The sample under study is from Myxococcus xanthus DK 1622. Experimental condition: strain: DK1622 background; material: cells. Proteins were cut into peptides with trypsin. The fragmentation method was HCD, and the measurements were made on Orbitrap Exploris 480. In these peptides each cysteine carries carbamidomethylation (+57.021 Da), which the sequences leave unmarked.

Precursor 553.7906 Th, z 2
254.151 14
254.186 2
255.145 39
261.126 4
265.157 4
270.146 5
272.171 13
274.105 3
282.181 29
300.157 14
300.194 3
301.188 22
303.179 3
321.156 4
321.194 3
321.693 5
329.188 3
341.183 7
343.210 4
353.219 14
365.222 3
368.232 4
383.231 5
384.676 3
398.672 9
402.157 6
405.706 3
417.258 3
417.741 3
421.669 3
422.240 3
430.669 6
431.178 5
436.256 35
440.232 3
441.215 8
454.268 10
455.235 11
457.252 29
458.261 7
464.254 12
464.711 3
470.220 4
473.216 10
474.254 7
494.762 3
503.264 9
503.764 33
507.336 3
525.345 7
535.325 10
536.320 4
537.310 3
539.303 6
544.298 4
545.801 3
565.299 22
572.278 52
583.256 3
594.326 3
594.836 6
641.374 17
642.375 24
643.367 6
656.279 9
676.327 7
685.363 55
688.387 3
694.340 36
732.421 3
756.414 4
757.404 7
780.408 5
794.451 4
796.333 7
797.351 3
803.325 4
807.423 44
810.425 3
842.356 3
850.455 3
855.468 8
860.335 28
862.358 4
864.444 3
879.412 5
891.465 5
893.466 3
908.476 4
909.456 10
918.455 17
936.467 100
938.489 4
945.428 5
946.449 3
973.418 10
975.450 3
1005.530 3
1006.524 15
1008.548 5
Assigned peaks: 301.188 = y3, 464.254 = y4, 565.299 = y5, 694.340 = y6, 807.423 = y7, 936.467 = y8, 300.157 = b3, 676.327 = y6-H2O, 918.455 = y8-H2O
Top candidate: AVELETYGPK - 0.99
Modified residues: none
Molecular formula: C50H79N11O17
Theoretical neutral mass: 1105.5655 Da
Precursor error: +1.0 ppm
Matched intensity: 26%
Backbone bonds with an ion: 6 of 9
Species: Myxococcus xanthus
Observed mass: 1105.567 Da
Termini: one end was not made by the enzyme